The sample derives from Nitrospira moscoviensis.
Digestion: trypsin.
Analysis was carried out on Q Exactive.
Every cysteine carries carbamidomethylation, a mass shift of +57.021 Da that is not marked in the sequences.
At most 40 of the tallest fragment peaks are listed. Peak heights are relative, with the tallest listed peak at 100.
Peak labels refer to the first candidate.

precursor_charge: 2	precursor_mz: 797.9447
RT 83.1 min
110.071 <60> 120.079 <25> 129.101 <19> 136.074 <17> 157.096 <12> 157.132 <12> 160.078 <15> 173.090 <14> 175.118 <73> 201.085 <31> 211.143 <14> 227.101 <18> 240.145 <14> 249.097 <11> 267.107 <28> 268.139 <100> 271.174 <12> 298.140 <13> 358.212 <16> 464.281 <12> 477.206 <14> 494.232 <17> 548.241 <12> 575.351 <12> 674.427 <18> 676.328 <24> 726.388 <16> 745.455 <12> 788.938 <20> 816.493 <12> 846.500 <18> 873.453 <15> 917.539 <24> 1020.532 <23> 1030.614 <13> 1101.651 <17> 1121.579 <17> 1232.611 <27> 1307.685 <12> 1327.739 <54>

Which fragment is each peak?
y1: 175.118
y5: 575.351
y7: 816.493
y8: 917.539
y9: 1030.614
y10: 1101.651
y12: 1327.739
b2: 268.139
b4: 494.232
b9: 1020.532
b12: 1307.685
y2-NH3: 271.174
b4-NH3: 477.206
b5-NH3: 548.241
a2: 240.145
precursor-H2O(2+): 788.938
int(EA-CO): 173.090
int(EA): 201.085
int(PE): 227.101
int(PEA): 298.140

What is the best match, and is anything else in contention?
(-17.03)-QRPEAITQISSLLR (very high)

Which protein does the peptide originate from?
XRE family transcriptional regulator (NITMOv2_4844, A0A0K2GKR1), residues 79 to 92.